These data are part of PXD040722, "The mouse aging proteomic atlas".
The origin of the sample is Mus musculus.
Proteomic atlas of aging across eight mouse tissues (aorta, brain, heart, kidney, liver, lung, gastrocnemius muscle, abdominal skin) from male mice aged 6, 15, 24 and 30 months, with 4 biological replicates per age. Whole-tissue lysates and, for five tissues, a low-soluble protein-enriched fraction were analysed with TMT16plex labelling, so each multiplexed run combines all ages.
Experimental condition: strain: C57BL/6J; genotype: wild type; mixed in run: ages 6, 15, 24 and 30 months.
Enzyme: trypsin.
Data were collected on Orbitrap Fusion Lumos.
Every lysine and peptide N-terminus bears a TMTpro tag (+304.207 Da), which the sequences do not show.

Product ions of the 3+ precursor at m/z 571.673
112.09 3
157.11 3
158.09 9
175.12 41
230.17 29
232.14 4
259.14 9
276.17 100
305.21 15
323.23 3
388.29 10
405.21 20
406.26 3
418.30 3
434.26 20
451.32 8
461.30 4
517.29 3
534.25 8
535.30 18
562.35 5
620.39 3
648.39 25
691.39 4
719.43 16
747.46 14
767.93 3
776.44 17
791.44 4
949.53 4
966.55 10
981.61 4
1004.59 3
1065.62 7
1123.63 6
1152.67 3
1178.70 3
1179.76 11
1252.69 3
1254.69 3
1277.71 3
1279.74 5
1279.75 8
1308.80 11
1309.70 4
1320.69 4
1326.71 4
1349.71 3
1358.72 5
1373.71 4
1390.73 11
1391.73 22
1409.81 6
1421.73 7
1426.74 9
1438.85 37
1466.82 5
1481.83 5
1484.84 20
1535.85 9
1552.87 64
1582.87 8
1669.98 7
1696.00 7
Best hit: ETLVKEETR - 0.99
Formula: C62[13C]14H131N15[15N]4O24
Monoisotopic mass: 1711.9965 Da
Intensity explained: 51%
Bond coverage: 8 of 8
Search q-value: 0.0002
Species: Mus musculus
Precursor neutral mass: 1711.997 Da
Order taken from the database: none
Peak annotations:
112.09 3 R-NH3 immonium
157.11 3 y1-H2O
158.09 9 y1-NH3
175.12 41 y1
230.17 29 unknown
232.14 4 unknown
259.14 9 y2-NH3
276.17 100 y2
305.21 15 intact tag
323.23 3 unknown
388.29 10 unknown
405.21 20 y3
406.26 3 a1
418.30 3 unknown
434.26 20 b1
451.32 8 unknown
461.30 4 unknown
517.29 3 b2-H2O
534.25 8 y4
535.30 18 b2
562.35 5 int. KE
620.39 3 a3
648.39 25 b3
691.39 4 int. KEE
719.43 16 b7 2+
747.46 14 b4
767.93 3 unknown
776.44 17 unknown
791.44 4 unknown
949.53 4 y5-NH3
966.55 10 y5
981.61 4 unknown
1004.59 3 unknown
1065.62 7 y6
1123.63 6 unknown
1152.67 3 unknown
1178.70 3 y7
1179.76 11 b5
1252.69 3 unknown
1254.69 3 unknown
1277.71 3 unknown
1279.74 5 unknown
1279.75 8 y8
1308.80 11 b6
1309.70 4 unknown
1320.69 4 unknown
1326.71 4 unknown
1349.71 3 unknown
1358.72 5 unknown
1373.71 4 unknown
1390.73 11 unknown
1391.73 22 unknown
1409.81 6 unknown
1421.73 7 unknown
1426.74 9 unknown
1438.85 37 unknown
1466.82 5 unknown
1481.83 5 unknown
1484.84 20 unknown
1535.85 9 unknown
1552.87 64 unknown
1582.87 8 unknown
1669.98 7 unknown
1696.00 7 unknown